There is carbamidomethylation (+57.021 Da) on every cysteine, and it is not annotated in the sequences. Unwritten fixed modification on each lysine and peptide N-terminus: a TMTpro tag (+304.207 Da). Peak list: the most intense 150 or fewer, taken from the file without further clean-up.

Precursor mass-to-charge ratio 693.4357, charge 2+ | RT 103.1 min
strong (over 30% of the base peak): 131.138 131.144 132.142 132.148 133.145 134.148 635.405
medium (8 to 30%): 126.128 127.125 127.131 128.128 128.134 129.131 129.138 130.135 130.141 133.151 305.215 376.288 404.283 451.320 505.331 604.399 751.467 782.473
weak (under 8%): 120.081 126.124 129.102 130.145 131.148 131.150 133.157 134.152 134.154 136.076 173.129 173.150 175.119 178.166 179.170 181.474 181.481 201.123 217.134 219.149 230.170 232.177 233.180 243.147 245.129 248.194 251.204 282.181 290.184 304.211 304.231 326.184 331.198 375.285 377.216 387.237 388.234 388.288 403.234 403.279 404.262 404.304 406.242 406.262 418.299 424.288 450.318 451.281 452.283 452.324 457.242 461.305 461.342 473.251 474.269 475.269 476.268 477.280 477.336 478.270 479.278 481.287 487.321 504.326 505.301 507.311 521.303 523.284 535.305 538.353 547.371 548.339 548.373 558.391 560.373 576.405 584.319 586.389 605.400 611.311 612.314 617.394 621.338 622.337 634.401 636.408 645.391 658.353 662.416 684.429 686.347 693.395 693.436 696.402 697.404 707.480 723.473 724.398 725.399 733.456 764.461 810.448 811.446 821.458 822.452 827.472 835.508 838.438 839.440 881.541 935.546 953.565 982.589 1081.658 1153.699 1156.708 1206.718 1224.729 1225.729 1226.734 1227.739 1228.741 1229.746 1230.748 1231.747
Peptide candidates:
1. VTVFPSK [99%]
Modifications: only the fixed ones
Elemental formula: C53[13C]14H110N10[15N]4O16
Precursor mass error: -0.5 ppm
Matched intensity: 84%
Cleavages seen: 6 of 6
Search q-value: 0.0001
Fragment annotation: 120.081 immonium F, 126.124 reporter ion, 126.128 reporter ion, 127.125 reporter ion, 127.131 reporter ion, 128.128 reporter ion, 128.134 reporter ion, 129.131 reporter ion, 129.138 reporter ion, 130.135 reporter ion, 130.141 reporter ion, 130.145 reporter ion, 131.138 reporter ion, 131.144 reporter ion, 131.148 reporter ion, 131.150 reporter ion, 132.142 reporter ion, 132.148 reporter ion, 133.145 reporter ion, 133.151 reporter ion, 133.157 reporter ion, 134.148 reporter ion, 134.152 reporter ion, 134.154 reporter ion, 173.129 TV-CO internal, 201.123 TV internal, 217.134 FP-CO internal, 245.129 FP internal, 305.215 tag ion, 376.288 a1, 404.283 b1, 451.320 y1, 452.324 y1 13C, 477.336 a2, 487.321 b2-H2O, 505.331 b2, 538.353 y2, 576.405 a3, 586.389 b3-H2O, 604.399 b3, 605.400 b3 13C, 617.394 y3-H2O, 635.405 y3, 636.408 y3 13C, 684.429 p-H2O²⁺, 693.436 p²⁺, 723.473 a4, 733.456 b4-H2O, 751.467 b4, 764.461 y4-H2O, 782.473 y4, 881.541 y5, 935.546 b6, 982.589 y6

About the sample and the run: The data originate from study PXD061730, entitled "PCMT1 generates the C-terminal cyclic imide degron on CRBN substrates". The study covers Homo sapiens and Mus musculus. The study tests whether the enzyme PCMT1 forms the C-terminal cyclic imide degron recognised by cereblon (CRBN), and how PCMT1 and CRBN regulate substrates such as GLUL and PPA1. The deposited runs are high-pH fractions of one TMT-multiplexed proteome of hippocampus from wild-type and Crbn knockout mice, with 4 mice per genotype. Experimental condition: run type: fraction series; material: hippocampus; tmt channels: wild type and Crbn knockout mice (4 each); fraction: 7. Proteolysis: trypsin. The instrument in this experiment was Orbitrap Eclipse; ions were fragmented by HCD.